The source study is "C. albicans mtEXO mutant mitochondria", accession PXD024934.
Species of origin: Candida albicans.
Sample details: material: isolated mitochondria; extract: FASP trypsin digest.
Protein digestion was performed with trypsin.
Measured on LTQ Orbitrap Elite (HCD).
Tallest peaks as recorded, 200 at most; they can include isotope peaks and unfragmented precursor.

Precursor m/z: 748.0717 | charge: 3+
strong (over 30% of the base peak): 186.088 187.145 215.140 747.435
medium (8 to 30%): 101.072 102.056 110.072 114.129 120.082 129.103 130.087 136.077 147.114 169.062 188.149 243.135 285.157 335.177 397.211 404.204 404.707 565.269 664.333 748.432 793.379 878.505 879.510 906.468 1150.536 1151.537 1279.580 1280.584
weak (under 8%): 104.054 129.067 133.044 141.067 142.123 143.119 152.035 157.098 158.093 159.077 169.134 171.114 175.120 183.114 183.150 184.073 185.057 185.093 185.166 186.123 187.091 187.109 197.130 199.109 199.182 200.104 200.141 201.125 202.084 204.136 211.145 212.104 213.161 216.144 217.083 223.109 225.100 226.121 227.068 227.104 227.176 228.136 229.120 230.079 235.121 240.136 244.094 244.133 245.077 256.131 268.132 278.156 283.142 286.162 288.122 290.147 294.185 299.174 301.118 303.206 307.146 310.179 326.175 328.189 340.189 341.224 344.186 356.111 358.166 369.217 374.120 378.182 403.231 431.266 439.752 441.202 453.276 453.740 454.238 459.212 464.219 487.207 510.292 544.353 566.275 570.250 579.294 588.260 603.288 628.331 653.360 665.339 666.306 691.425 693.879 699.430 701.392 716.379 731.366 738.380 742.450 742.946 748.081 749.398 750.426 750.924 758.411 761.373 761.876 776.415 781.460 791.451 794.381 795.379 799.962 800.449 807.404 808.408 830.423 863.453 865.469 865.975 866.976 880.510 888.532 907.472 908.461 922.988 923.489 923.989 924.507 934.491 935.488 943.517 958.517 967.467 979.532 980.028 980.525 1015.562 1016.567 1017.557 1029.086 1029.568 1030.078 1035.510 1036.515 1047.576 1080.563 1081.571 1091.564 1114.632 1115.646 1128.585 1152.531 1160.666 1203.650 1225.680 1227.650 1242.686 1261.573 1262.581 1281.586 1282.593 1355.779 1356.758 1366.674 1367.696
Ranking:
1. GQVLDMDKIQVHPTGLISYK: 0.99
Formula: C100H164N26O30S; Monoisotopic mass: 2241.1827 Da; Error: +4.7 ppm; Intensity explained: 32%; Bonds covered: 16 of 19; Source protein: Fumarate reductase (OSM2, Q5AKX2); Position in protein: 246-265; Organism: Candida albicans; Neutral mass: 2241.193 Da
Matched peaks:
- 186.088: b2
- 110.072: imm. H
- 129.103: y1-H2O
- 136.077: imm. Y
- 147.114: y1
- 878.505: y8
- 285.157: b3
- 169.062: b2-NH3
- 101.072: imm. Q
- 130.087: y1-NH3
- 879.510: y8+i
- 397.211: y3
- 923.489: y16²⁺+i
- 980.028: y17²⁺+i
- 1015.562: y9
- 979.532: y17²⁺
- 310.179: y2
- 922.988: y16²⁺
- 187.091: b2+i
- 1016.567: y9+i
- 958.517: b18-NH3²⁺
- 923.989: y16²⁺+2i
- 199.109: y3²⁺
- 865.469: y15²⁺
- 980.525: y17²⁺+2i
- 1242.686: y11
- 328.189: int. VLD
- 369.217: int. PTGL
- 653.360: y17³⁺
- 880.510: y8+2i
- 439.752: y8²⁺
- 510.292: y4
- 1355.779: y12
- 1114.632: y10
- 158.093: a2
- 104.054: imm. M
- 742.450: y13²⁺
- 781.460: y7
- 742.946: y13²⁺+i
- 286.162: b3+i
- 865.975: y15²⁺+i
- 1227.650: b11
- 268.132: b3-NH3
- 791.451: y14-NH3²⁺
- 1225.680: y11-NH3
- 1128.585: b10
- 799.962: y14²⁺
- 256.131: int. PTG
Likely co-fragmented peptide: TLEDELEVTEGMK [z=2] - b2 215.140, y2 278.156, y3 335.177, b3 344.186, b4 459.212, y4 464.219, y5 565.269, y6 664.333, y7 793.379, y8 906.468, y9 1035.510, y10 1150.536, y11 1279.580